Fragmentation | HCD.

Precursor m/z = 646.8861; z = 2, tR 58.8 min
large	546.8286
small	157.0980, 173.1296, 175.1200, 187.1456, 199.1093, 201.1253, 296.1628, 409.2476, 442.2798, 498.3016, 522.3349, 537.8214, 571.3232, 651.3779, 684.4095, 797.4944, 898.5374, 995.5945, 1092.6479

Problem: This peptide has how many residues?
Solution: 12 amino acid residues.

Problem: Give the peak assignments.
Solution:
175.12: y1
442.28: y4
571.32: y5
684.41: y6
797.49: y7
898.54: y8
995.59: y9
498.30: y9++
1092.65: y10
546.83: y10++
201.13: b2
537.82: y10-H2O++
173.13: a2
199.11: PT internal
296.16: PPT internal
409.25: PPTL internal
522.33: PPTLL internal
651.38: PPTLLE internal

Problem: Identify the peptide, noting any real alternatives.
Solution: LSPPTLLEGPLR
Probability correct: 0.99

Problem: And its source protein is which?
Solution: Melanoma inhibitory activity protein 2 (MIA2, Q96PC5), residues 1143 to 1154.

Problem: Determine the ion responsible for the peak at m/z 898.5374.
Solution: What appears at m/z 898.5374 is y8, namely the last 8 residues (TLLEGPLR), charge 1+.